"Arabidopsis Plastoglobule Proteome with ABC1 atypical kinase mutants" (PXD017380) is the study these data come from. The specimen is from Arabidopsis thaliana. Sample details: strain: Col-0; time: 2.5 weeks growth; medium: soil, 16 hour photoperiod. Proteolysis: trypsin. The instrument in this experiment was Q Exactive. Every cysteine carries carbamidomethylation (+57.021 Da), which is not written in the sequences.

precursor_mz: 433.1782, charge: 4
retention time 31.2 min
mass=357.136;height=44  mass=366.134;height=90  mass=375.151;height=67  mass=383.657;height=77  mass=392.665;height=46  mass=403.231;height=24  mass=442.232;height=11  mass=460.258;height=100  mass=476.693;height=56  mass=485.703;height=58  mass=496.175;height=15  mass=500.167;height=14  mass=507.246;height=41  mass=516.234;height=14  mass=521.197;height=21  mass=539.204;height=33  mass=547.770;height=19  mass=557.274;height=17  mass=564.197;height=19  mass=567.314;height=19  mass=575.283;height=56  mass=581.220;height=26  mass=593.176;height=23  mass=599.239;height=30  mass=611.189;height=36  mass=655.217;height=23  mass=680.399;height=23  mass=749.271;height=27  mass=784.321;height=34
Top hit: ATDIDDEWGQDGVER, carrying an aluminium ion in place of three protons (+23.958 Da) at an undetermined site
Est. probability: 40%
Neutral mass: 1728.684 Da
Marked peaks: {"403.231": "y(3)", "460.258": "y(4)", "599.239": "y(5)", "784.321": "y(7)", "392.665": "y(7)^2+", "485.703": "y(8)^2+", "516.234": "b(5)", "581.220": "y(5)-H2O", "383.657": "y(7)-H2O^2+", "476.693": "y(8)-H2O^2+"}